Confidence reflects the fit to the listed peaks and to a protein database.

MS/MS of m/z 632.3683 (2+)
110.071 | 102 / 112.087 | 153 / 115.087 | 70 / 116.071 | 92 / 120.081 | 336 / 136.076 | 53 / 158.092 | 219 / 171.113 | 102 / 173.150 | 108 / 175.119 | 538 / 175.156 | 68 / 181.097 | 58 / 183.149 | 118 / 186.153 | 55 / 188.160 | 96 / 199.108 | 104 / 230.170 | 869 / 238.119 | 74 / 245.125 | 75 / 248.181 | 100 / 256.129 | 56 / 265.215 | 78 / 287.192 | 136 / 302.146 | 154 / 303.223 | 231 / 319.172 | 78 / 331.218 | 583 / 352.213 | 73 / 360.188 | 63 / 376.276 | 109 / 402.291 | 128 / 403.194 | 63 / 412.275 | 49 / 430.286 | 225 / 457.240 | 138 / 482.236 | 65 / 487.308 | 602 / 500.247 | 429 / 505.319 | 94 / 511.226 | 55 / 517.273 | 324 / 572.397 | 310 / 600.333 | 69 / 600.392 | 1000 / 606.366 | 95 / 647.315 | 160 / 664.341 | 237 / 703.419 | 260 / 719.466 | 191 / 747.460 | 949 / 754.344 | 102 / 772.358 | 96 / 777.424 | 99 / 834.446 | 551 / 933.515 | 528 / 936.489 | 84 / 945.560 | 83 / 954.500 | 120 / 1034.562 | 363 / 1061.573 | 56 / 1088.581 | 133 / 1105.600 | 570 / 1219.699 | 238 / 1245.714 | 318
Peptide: [+229.1629]-TVGIFPTGSR
Estimated probability: 0.99
PTMs: a TMT 6/10/11-plex tag on the N-terminus
Precursor error: +2.7 ppm
Explained intensity: 70%
Bonds covered: 7 of 9
Observed mass: 1262.722 Da
Residues whose order the peaks leave open: P6-T7, G8-S9
Assigned peaks:
112.087,Imm-R-NH3
120.081,Imm-F
158.092,y1-NH3+
171.113,GI internal
175.119,y1+
181.097,PT-H2O internal
199.108,PT internal
230.170,whole tag
238.119,PTG-H2O internal
245.125,y2-NH3+
256.129,PTG internal
302.146,y3-NH3+
303.223,a1+
319.172,y3+
331.218,b1+
402.291,a2+
403.194,y4-NH3+
412.275,b2-H2O+
430.286,b2+
487.308,b3+
500.247,y5-NH3+
517.273,y5+
572.397,a4+
600.392,b4+
647.315,y6-NH3+
664.341,y6+
719.466,a5+
747.460,b5+
777.424,y7+
834.446,y8+
933.515,y9+
945.560,b7+

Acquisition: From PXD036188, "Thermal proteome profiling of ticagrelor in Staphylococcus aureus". This one is from Staphylococcus aureus. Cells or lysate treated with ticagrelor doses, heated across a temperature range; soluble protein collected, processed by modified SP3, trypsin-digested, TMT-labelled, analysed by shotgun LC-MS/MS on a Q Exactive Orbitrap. Sample conditions: tmt mix: ticagrelor doses and temperatures (2D thermal proteome profiling). The digest was prepared with trypsin. Instrument of acquisition: Q Exactive.